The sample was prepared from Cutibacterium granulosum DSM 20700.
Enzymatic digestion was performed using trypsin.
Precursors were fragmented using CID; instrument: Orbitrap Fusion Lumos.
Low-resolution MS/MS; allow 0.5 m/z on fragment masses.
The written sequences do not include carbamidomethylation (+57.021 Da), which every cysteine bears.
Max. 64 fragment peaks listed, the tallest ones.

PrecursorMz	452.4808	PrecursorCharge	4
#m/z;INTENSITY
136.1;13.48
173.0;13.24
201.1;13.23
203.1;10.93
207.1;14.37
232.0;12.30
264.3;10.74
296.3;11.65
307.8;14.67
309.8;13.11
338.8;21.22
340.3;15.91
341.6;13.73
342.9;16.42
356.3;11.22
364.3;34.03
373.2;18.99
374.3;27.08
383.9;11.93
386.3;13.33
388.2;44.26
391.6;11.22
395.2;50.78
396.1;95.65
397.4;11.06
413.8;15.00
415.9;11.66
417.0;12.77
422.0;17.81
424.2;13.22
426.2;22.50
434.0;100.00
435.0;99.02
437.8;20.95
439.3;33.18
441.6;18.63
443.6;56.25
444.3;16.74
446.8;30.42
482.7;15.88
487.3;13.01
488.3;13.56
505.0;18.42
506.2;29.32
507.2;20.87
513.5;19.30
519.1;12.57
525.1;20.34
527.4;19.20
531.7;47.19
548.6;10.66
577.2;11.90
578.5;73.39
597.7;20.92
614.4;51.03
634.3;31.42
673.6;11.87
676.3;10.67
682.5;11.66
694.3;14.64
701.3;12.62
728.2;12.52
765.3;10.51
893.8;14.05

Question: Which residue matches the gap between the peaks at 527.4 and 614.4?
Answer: Delta = 87.0; match: serine (S) (residue mass 87.0).

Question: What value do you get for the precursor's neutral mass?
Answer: The neutral mass is 1805.894 Da, from (m/z − 1.00728) × 4.

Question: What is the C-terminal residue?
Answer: R, that is, arginine.

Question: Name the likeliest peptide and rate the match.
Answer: QAWHSTAQAVLSTHNR (very strong, 99%)

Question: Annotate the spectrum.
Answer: y5 (614.4), y6²⁺ (364.3), b8-H2O²⁺ (446.8), y3 (426.2), b11²⁺ (597.7), y9²⁺ (513.5), y4 (527.4), b3 (386.3), b6²⁺ (356.3)

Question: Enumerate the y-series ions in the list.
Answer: y3, y4, y5, y6 and y9.

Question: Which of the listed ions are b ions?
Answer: b3, b6 and b11.